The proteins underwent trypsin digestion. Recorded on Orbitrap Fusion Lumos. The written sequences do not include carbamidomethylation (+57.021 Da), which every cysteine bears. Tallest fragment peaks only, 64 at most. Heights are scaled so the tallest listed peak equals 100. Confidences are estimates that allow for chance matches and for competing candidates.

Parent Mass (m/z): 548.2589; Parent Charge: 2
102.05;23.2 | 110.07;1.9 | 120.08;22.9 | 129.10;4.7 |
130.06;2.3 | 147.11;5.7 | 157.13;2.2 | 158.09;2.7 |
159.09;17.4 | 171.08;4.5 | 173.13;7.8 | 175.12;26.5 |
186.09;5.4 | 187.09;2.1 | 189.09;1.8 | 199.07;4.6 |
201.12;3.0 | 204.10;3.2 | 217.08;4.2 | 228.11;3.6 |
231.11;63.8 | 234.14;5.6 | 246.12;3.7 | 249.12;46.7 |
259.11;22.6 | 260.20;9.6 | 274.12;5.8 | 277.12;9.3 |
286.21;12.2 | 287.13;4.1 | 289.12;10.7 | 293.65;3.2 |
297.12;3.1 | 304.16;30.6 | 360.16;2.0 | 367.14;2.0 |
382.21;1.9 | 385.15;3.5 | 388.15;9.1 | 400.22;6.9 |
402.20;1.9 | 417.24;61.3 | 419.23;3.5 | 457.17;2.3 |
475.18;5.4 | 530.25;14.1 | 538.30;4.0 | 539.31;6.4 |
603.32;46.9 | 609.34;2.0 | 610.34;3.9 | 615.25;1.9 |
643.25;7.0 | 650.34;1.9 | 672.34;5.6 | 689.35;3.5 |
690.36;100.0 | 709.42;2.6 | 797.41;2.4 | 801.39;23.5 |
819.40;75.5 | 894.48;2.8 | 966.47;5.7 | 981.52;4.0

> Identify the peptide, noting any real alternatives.
EFESWLER [very strong]

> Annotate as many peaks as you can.
690.36 → y5+
819.40 → y6+
417.24 → y3+
603.32 → y4+
249.12 → a2+
304.16 → y2+
175.12 → y1+
801.39 → y6-H2O+
102.05 → a1+
120.08 → imm. F
259.11 → b2-H2O+
159.09 → imm. W
277.12 → b2+
388.15 → b3-H2O+
400.22 → y3-NH3+
274.12 → internal SW
966.47 → y7+
672.34 → y5-H2O+
475.18 → b4-H2O+
199.07 → internal ES-H2O
217.08 → internal ES
287.13 → y2-NH3+
246.12 → internal SW-CO
293.65 → y4-NH3++
158.09 → y1-NH3+
189.09 → internal ES-CO

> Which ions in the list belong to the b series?
b2.

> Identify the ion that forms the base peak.
The m/z 690.36 peak is y5+, meaning the last 5 residues (SWLER), charge 1+.

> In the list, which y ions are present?
y1, y2, y3, y4, y5, y6 and y7.